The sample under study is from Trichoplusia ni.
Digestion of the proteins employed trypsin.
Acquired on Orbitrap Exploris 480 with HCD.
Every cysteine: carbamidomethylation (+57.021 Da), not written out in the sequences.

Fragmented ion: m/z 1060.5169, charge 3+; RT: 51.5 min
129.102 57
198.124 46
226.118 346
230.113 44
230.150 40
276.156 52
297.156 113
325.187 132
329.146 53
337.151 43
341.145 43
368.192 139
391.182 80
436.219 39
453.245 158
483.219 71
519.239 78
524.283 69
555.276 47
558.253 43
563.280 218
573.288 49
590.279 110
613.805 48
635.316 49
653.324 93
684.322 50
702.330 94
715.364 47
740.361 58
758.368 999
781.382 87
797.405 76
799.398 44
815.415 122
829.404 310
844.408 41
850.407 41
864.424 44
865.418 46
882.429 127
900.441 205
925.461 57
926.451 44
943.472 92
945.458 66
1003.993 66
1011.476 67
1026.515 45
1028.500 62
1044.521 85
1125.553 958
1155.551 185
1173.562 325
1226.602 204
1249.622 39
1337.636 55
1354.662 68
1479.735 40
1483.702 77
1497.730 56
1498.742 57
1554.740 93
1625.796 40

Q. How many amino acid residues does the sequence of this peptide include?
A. The peptide has 29 residues.

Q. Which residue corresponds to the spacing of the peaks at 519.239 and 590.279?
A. It works out to 71.040, which fits alanine (A) (residue mass 71.037).

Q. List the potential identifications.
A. EVTKDEIQTEPQVQAEQTPQAAPAAQDEK - 99%

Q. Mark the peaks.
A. y1-H2O+ (129.102); internal PQ-CO (198.124); internal PQ (226.118); internal QT (230.113); internal TK (230.150); y2+ (276.156); internal PQA (297.156); internal PQV (325.187); internal QAE (329.146); internal PQAA (368.192); y3+ (391.182); internal PQVQ (453.245); internal PAAQD (483.219); y4+ (519.239); internal PQVQA (524.283); b5-H2O+ (555.276); y11++ (563.280); b5+ (573.288); y5+ (590.279); y12++ (613.805); internal PQVQAE (653.324); b6-H2O+ (684.322); b6+ (702.330); y7-H2O+ (740.361); y7+ (758.368); b7-H2O+ (797.405); b7+ (815.415); y8+ (829.404); y9-H2O+ (882.429); y9+ (900.441); b8-H2O+ (925.461); b8-NH3+ (926.451); b8+ (943.472); y19++ (1003.993); y10-NH3+ (1011.476); b9-H2O+ (1026.515); y10+ (1028.500); b9+ (1044.521); y11+ (1125.553); b10-H2O+ (1155.551); b10+ (1173.562); y12+ (1226.602); y13-NH3+ (1337.636); y13+ (1354.662); b13-H2O+ (1479.735); y14+ (1483.702); b13+ (1497.730); b13+ iso1 (1498.742); y15+ (1554.740); b14+ (1625.796)

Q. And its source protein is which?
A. BAG domain-containing protein Samui isoform X1 (LOC113494748, A0A7E5VL35), residues 508 to 536.

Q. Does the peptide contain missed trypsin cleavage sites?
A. The sequence shows 1: after K4.